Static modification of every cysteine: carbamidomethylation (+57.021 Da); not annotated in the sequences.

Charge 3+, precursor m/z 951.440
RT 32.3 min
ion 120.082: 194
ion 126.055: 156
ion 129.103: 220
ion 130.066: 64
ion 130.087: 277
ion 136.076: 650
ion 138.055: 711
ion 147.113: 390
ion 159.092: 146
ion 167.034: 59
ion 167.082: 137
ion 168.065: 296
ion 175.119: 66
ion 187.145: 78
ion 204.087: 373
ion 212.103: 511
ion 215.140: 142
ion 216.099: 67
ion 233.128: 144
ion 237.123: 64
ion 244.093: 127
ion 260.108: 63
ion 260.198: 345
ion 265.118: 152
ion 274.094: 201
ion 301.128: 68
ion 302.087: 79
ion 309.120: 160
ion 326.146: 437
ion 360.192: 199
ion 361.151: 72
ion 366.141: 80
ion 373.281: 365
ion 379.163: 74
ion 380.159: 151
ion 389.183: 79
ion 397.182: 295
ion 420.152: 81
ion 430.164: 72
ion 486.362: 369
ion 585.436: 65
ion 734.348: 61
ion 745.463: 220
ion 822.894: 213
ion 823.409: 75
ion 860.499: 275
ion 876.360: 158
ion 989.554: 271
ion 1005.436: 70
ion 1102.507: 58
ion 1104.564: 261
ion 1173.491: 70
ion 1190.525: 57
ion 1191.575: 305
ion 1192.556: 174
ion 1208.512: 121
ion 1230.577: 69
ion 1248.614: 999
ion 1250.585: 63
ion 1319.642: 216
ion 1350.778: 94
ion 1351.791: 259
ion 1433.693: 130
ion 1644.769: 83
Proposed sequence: LTYTNWNEGEPNNAGSDEDCVLLLK, almost certain
Modified residues: only the fixed ones
Elemental formula: C122H186N32O45S
Calculated mass: 2851.2971 Da
Matched intensity: 65%
Cleavages seen: 14 of 24
Protein: Mannose-binding protein C (MBL2, P11226)
Location: 203-227
Neutral mass: 2851.298 Da
Peak labels: 129.103 y1-H2O, 130.087 y1-NH3, 136.076 imm(Y), 147.113 y1, 159.092 imm(W), 187.145 y3(2+), 212.103 int PN, 215.140 b2, 216.099 int TN, 237.123 int TY-CO, 244.093 int NE, 260.108 int CV, 260.198 y2, 265.118 int TY, 301.128 int NW, 326.146 int PNN, 360.192 b3-H2O, 361.151 int YTN-H2O, 373.281 y3, 379.163 int YTN, 397.182 int PNNA, 486.362 y4, 585.436 y5, 745.463 y6, 822.894 y15(2+), 860.499 y7, 1005.436 b8-NH3, 1104.564 y9, 1190.525 b10-H2O, 1191.575 y10, 1208.512 b10, 1248.614 y11, 1319.642 y12, 1433.693 y13, 1644.769 y15

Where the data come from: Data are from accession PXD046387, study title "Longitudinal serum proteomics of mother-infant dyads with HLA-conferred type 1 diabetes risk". Sample source (organism): Homo sapiens. The digesting enzyme was trypsin. These are HCD spectra acquired on Q Exactive HF.